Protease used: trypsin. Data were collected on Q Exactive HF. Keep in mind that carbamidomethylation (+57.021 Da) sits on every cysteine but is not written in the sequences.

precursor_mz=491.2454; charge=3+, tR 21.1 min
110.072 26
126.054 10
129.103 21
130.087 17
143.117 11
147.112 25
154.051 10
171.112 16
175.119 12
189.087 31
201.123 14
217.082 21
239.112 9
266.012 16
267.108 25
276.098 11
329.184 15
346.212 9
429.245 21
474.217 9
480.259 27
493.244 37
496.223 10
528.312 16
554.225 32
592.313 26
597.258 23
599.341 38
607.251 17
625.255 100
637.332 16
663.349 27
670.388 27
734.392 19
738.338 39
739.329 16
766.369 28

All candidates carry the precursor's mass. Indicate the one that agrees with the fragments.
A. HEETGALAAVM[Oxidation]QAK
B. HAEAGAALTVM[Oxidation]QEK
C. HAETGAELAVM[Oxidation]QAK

(A)
Matched b and y ions per candidate: 10 for A, 1 for B and 6 for C.

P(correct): 99%
Fragment ions:
immonium H 110.072
y1-H2O 129.103
y1-NH3 130.087
AV-CO internal 143.117
y1 147.112
AV internal 171.112
y2-NH3 201.123
a2 239.112
b2 267.108
y3-NH3 329.184
y3 346.212
y4-CH4SO 429.245
y4 493.244
y5-CH4SO 528.312
b5 554.225
y5 592.313
b6-H2O 607.251
b6 625.255
y6 663.349
y7-CH4SO 670.388
y7 734.392
b7 738.338